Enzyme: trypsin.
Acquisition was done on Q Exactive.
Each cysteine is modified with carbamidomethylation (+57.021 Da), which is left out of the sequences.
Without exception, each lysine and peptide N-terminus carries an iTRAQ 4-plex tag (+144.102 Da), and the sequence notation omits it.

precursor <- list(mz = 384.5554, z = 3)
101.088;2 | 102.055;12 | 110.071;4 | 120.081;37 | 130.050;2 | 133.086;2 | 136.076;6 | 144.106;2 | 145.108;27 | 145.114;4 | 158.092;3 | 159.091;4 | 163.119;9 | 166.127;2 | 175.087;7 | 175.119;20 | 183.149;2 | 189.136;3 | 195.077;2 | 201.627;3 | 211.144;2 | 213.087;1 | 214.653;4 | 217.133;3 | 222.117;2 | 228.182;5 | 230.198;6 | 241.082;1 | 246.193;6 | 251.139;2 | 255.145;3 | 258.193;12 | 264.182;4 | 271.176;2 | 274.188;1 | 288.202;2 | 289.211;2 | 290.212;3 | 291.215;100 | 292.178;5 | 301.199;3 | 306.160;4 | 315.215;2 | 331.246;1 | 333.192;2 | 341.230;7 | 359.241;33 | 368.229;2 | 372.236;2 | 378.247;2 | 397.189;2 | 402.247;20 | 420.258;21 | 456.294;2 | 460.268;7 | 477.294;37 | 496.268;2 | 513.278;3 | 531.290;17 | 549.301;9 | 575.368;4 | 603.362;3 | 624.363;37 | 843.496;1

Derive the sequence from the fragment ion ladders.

The precursor at m/z 384.5554, charge 3+, has a neutral mass of 1150.644 Da.

y series read C-terminus first; origin at water plus a proton (19.018):
y1 291.215: +272.197 = K(+144.10)
y2 420.258: +129.043 = E
y3 549.301: +129.043 = E
Remaining mass between the last y ion and MH+: 602.35 = a gap, not read here

The b-ion series, read from the N-terminus, with a start of 1.007 (one proton):
b1 258.193: +257.186 = L/I with the terminal +144.10
b2 359.241: +101.048 = T
b3 456.294: +97.053 = P
b4 603.362: +147.068 = F
End of the b ladder to MH+ - H2O: 530.28 = a gap, not read here

Match: ITPFEEK, calculated mass 1150.648 Da. Telling L from I takes more than these masses.

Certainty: 0.99
Ions assigned: imm(E) at 102.06; imm(F) at 120.08; whole tag at 145.11; y2-18^2+ at 201.63; a1 at 230.20; b1 at 258.19; y1-17 at 274.19; y1 at 291.22; a2 at 331.25; b2-18 at 341.23; b2 at 359.24; y2-18 at 402.25; y2 at 420.26; b3 at 456.29; y3-18 at 531.29; y3 at 549.30; a4 at 575.37; b4 at 603.36